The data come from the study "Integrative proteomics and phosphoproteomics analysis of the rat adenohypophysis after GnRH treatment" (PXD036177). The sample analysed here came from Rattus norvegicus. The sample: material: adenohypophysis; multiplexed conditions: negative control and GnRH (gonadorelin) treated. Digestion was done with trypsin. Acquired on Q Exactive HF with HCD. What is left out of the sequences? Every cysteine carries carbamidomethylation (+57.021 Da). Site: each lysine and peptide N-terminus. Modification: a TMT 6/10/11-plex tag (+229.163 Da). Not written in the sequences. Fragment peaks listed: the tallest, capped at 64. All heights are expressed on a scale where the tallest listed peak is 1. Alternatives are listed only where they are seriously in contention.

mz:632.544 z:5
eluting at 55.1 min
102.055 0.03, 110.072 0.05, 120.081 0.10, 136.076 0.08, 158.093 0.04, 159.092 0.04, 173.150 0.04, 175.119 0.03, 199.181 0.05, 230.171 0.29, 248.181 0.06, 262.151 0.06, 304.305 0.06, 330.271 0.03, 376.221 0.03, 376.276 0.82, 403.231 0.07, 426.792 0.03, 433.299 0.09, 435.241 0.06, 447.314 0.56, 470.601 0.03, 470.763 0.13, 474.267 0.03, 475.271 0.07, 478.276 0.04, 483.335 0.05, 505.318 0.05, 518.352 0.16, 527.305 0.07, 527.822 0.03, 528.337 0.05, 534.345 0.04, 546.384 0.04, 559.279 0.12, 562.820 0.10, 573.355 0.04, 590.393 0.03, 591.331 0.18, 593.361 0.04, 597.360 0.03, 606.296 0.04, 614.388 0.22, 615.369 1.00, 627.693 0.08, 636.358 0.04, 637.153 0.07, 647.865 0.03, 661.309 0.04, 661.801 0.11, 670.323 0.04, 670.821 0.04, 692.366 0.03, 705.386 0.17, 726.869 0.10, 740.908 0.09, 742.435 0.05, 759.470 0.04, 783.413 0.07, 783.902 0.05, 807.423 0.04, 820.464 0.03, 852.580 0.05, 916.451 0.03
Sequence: EHLLM[+15.9949]ALAGIDALLIQASHTQQPAESR, high, 99%
Molecular formula: C134[13C]4H229N38[15N]O43S; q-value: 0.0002; Source protein: Heparan sulfate proteoglycan 2 (Hspg2, F1LTJ5); Precursor neutral mass: 3157.684 Da; Order not fixed by the main ion series: E1-M5, A17-H19, T20-Q22, P23-E25
Annotation:
ion	m/z
immonium E	102.055
immonium H	110.072
y1-NH3	158.093
y1	175.119
cleaved tag	230.171
y2	262.151
b5++	435.241
b6++	470.763
b7++	527.305
y5	559.279
b8++	562.820
b9++	591.331
y11++	606.296
b10++	647.865
y12-H2O++	661.309
y12-NH3++	661.801
y12++	670.323
y12++ iso1	670.821
b11++	705.386
y13++	726.869
b12++	740.908
y14++	783.413
y8	916.451